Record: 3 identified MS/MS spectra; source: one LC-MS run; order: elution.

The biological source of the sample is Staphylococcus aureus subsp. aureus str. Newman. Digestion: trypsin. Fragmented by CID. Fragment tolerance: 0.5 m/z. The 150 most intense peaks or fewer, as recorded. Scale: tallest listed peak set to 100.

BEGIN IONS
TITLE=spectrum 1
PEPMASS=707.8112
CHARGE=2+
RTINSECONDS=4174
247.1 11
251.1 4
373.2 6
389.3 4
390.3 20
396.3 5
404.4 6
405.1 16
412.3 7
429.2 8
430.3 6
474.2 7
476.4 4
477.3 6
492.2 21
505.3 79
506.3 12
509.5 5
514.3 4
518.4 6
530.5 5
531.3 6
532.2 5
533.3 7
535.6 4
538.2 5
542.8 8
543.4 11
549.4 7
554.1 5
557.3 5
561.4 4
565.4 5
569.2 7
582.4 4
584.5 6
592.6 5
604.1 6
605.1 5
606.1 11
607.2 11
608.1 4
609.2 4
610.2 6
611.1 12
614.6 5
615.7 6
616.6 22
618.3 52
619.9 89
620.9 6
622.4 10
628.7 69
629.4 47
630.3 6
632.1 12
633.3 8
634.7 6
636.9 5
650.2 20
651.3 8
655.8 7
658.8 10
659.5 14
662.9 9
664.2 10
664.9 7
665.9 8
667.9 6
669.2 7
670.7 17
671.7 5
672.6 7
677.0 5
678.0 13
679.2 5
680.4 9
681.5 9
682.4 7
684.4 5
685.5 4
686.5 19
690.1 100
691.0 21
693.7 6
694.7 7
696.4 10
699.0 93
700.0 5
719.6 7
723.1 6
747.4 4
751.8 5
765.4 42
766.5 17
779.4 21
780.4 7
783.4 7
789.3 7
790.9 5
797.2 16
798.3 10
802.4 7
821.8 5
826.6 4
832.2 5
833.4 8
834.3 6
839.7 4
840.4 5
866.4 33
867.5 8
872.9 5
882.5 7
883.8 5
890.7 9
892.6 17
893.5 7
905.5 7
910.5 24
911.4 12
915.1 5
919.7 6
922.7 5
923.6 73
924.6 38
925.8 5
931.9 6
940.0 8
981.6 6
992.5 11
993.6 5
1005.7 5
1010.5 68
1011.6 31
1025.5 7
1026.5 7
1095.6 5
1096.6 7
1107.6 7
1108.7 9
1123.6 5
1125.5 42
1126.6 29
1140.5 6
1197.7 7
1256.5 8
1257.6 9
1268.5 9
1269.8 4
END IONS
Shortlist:
- SAMDSGTFIDNEK | confident
Peak assignments: y3-NH3+ (373.2), y3+ (390.3), b4+ (405.1), b5-H2O+ (474.2), b5+ (492.2), y4+ (505.3), y4+ isotope (506.3), b6-H2O+ (531.3), y5+ (618.3), y11++ (628.7), b7+ (650.2), b7+ isotope (651.3), y12++ (664.2), prec-H2O++ (699.0), y6-H2O+ (747.4), y6+ (765.4), y6+ isotope (766.5), b8-H2O+ (779.4), b8-H2O+ isotope (780.4), y7+ (866.4), y7+ isotope (867.5), y8-H2O+ (905.5), b9+ (910.5), b9+ isotope (911.4), y8+ (923.6), y8+ isotope (924.6), y9-H2O+ (992.5), y9-H2O+ isotope (993.6), y9+ (1010.5), y9+ isotope (1011.6), b10+ (1025.5), y10+ (1125.5), y10+ isotope (1126.6), y11+ (1256.5), b12+ (1268.5)

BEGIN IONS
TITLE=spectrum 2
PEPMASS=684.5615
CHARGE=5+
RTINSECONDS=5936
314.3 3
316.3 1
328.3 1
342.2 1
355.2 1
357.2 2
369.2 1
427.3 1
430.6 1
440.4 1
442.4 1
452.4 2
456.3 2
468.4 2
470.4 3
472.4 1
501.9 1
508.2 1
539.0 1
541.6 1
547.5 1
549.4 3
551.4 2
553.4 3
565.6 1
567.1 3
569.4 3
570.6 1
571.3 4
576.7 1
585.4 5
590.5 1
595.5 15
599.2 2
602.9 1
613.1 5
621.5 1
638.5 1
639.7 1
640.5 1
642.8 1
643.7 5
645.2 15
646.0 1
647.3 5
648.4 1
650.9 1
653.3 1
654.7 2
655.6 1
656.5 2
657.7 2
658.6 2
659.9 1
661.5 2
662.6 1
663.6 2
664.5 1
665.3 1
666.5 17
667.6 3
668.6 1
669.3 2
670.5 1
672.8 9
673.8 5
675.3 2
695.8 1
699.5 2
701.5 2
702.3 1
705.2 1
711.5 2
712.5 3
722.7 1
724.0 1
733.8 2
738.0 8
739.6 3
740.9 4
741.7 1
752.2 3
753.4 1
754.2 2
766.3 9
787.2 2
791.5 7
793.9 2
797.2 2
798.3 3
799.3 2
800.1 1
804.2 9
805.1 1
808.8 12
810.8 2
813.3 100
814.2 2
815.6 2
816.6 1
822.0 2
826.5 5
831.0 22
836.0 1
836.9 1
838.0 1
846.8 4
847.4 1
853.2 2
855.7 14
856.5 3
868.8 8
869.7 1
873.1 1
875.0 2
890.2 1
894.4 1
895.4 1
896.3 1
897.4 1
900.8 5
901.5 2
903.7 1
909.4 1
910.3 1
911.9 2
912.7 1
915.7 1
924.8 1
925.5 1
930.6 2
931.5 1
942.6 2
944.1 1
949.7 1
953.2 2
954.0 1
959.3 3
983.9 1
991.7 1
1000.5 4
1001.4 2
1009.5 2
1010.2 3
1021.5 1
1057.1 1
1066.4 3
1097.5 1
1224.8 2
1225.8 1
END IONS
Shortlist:
- VASTITSHDAGYLDKDLETIVGVQTEKPFKR | confident
Peak assignments: y10++ (595.5), y11++ (645.2), y5+ (675.3), y6+ (804.2), y6+ isotope (805.1), y21+++ (813.3), b19++ (1009.5)

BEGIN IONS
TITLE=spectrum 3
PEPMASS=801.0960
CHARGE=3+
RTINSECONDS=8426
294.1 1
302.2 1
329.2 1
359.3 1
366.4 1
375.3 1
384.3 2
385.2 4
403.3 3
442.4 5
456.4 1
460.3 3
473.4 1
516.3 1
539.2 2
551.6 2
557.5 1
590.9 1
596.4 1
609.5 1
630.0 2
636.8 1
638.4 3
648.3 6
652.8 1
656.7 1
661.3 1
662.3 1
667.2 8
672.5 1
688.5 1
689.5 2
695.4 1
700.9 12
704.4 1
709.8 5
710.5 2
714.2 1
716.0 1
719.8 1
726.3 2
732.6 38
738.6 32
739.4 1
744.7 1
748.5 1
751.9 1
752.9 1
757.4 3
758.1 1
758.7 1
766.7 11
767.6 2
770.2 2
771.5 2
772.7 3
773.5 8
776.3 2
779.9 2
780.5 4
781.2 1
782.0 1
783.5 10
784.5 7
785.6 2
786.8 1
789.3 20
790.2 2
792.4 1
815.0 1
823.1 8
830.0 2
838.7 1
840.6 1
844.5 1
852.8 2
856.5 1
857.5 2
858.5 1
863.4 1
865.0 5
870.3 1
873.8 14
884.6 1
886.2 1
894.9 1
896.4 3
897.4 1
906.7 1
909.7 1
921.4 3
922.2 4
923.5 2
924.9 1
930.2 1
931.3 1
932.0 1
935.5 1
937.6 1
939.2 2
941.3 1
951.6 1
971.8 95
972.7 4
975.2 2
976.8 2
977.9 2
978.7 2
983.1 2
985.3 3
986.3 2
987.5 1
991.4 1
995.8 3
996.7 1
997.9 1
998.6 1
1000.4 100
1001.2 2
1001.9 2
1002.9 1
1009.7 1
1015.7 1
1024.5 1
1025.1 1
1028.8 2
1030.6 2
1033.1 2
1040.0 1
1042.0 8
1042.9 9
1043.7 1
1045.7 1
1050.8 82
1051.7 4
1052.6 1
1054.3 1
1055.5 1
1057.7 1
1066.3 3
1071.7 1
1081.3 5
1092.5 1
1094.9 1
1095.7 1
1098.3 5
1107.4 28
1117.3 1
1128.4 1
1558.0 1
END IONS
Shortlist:
- GMLTGPVTILNWSFERVDLPR | confident
Peak assignments: b4+ (403.3), b5+ (460.3), b7-H2O+ (638.4), y17+++ (667.2), y18+++ or y11-H2O++ (700.9), y11++ (709.8), y19-H2O+++ (732.6), y19+++ (738.6), b8+ (757.4), y12++ (766.7), y13++ (823.1), y14++ (873.8), y16++ (971.8), y17++ (1000.4), y18-NH3++ or y18-H2O++ (1042.0), y18++ (1050.8), y19++ (1107.4)